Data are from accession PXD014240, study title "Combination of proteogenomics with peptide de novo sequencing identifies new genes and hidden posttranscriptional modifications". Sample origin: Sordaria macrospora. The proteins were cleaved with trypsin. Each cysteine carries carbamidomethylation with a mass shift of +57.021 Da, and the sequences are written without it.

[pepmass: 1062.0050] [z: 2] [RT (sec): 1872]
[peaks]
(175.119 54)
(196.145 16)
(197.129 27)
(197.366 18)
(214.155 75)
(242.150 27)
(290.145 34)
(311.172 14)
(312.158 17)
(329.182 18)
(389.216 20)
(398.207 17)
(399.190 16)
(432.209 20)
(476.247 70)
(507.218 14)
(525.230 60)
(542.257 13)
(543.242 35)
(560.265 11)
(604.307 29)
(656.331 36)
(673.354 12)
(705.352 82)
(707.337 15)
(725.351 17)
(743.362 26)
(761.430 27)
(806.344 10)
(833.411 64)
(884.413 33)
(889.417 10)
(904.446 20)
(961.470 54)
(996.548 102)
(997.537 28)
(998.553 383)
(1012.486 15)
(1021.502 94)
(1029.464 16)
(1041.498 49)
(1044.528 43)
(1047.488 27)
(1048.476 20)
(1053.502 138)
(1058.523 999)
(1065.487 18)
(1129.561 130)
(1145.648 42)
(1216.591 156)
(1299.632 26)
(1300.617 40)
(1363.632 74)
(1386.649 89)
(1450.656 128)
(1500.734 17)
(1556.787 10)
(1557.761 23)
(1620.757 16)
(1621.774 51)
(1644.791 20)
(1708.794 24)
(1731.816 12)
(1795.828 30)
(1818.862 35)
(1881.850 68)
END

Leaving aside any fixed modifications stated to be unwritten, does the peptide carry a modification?
Yes, it is modified: oxidation on M9.

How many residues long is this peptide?
21 residues in total.

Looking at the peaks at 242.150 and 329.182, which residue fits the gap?
Gap: 87.032 | Match: serine (S) | Residue mass: 87.032

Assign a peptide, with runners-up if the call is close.
QISSSGLSM[+15.9949]SAPGAQTQSVDR (almost certain)

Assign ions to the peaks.
175.12 y1
214.16 a2
242.15 b2
290.15 y2
311.17 b3-H2O
312.16 b3-NH3
329.18 b3
389.22 y3
398.21 b4-H2O
399.19 b4-NH3
476.25 y4
542.26 b6-H2O
543.24 b6-NH3
560.27 b6
604.31 y5
656.33 b7-NH3
673.35 b7
705.35 y6
743.36 b8-NH3
833.41 y7
889.42 b9-H2O
904.45 y8
961.47 y9
1041.50 y10-NH3
1047.49 b11-H2O
1053.50 parent-NH3^2+
1058.52 y10
1065.49 b11
1129.56 y11
1216.59 y12
1299.63 y13-CH4SO
1363.63 y13
1450.66 y14
1620.76 y16
1881.85 y19

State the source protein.
NB-ARC domain-containing protein (SMACR_07009, A0A8S8ZT24), residues 270 to 290.

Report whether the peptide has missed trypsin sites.
The peptide contains none.